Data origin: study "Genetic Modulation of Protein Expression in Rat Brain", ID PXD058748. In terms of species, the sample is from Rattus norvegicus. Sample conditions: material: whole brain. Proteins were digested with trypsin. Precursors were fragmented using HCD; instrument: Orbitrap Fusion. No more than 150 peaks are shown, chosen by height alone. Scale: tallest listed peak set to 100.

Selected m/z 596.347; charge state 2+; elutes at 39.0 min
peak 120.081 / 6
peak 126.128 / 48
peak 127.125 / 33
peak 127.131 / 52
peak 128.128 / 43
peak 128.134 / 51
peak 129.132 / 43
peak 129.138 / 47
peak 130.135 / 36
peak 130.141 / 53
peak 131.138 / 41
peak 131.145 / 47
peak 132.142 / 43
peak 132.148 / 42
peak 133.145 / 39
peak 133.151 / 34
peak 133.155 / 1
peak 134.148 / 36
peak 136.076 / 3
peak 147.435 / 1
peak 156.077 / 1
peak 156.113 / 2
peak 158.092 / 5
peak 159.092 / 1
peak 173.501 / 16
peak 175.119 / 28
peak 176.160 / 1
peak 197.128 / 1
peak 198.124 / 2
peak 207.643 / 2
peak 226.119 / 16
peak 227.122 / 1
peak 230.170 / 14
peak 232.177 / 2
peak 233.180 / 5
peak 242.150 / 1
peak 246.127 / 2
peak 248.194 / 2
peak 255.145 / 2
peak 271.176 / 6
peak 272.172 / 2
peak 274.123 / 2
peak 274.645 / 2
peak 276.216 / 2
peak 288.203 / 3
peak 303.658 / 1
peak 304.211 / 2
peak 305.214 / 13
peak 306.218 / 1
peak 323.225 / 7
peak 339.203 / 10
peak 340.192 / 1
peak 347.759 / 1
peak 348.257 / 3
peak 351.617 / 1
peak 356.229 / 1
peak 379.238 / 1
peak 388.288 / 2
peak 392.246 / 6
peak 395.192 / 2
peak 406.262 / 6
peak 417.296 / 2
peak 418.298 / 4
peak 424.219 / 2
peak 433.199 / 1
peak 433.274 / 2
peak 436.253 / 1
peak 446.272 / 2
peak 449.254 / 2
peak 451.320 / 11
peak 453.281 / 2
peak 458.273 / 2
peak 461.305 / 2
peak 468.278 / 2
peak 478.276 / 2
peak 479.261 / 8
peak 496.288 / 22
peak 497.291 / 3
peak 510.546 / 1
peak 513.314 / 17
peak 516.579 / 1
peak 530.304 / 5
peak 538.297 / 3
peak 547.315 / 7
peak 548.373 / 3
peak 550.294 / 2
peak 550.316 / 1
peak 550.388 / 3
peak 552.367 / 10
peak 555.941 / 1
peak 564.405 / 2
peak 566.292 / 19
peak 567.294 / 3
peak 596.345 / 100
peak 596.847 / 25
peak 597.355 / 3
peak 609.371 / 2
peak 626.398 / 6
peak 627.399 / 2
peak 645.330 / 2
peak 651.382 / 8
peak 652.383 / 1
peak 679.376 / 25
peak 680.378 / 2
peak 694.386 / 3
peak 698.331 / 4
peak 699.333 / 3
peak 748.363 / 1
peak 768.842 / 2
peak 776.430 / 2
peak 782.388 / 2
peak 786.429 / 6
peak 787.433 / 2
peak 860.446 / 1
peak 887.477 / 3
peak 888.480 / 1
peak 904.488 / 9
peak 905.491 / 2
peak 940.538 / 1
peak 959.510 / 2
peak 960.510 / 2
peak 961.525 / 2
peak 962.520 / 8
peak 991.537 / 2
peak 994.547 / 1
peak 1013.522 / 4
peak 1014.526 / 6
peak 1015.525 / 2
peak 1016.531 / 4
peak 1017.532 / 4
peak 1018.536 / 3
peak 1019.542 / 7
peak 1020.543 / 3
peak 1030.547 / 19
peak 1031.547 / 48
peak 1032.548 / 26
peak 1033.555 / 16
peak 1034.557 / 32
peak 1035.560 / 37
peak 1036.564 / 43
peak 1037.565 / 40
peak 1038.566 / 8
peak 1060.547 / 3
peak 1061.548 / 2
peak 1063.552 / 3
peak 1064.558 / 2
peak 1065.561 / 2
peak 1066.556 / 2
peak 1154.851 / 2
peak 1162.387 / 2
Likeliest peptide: (tmtpro)-TC(cam)LPQIR
Confidence in the match: very strong
Modified residues: a TMTpro tag on the N-terminus and carbamidomethylation on C2 | Elemental formula: C45[13C]7H91N13[15N]2O14S | Calculated monoisotopic mass: 1190.6766 Da | Cleavages seen: 6 of 6 | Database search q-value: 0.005 | Taxon: Rattus norvegicus | Precursor neutral mass: 1190.679 Da | Order not shown by the fragments: none
Fragment ions: y1 (175.119), y2 (288.203), y4 (513.314), y5 (626.398), y6 (786.429), b1 (406.262), b2 (566.292), b3 (679.376), b4 (776.430), b5 (904.488), y1-NH3 (158.092), y2-NH3 (271.176), y4-NH3 (496.288), y5-NH3 (609.371), a2 (538.297), a3 (651.382), precursor 2+ (596.345), internal-LPQ (339.203), intact tag (305.214), reporter ion (126.128), reporter ion (127.125), reporter ion (127.131), reporter ion (128.128), reporter ion (128.134), reporter ion (129.132), reporter ion (129.138), reporter ion (130.135), reporter ion (130.141), reporter ion (131.138), reporter ion (131.145), reporter ion (132.142), reporter ion (132.148), reporter ion (133.145), reporter ion (133.151), reporter ion (133.155), reporter ion (134.148), intact tag isotope (306.218), y4-NH3 isotope (497.291), b2 isotope (567.294), precursor 2+ isotope (596.847), y5 isotope (627.399), a3 isotope (652.383), b3 isotope (680.378), y6 isotope (787.433), b5 isotope (905.491)